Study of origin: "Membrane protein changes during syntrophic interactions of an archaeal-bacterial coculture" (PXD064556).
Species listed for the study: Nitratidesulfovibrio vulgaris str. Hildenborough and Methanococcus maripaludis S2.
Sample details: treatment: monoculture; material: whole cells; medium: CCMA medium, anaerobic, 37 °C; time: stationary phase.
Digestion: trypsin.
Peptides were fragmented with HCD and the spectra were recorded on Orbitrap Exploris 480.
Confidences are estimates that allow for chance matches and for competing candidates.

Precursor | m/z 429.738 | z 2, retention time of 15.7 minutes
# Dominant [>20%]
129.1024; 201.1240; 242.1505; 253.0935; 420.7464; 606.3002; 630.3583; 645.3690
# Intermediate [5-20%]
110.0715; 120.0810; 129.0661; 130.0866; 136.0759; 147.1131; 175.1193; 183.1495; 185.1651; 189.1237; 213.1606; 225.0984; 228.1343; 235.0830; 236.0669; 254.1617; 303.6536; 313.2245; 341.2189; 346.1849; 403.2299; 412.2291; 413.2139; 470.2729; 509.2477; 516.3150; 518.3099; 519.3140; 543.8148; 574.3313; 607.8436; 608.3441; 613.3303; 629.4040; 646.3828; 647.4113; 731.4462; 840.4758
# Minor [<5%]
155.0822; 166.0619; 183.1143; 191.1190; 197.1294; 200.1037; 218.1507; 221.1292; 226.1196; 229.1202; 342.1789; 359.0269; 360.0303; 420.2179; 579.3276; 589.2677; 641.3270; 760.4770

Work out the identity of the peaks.
129.10 y1-H2O, 130.09 y1-NH3, 147.11 y1, 201.12 a2, 218.15 y2, 229.12 b2, 341.22 int. INL, 342.18 int. NLN, 403.23 y4, 413.21 int. NLNA, 516.32 y5, 613.33 y6-NH3, 630.36 y6, 641.33 b6

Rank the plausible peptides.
{"DINLNAAK": 0.99}

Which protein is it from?
Indolepyruvate oxidoreductase subunit beta 1 (iorB1, Q6M0F6, Methanococcus maripaludis), residues 179 to 186.

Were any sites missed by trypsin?
None.

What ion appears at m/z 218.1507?
The ion at m/z 218.1507 is y2, corresponding to the last 2 residues (AK), charge 1+.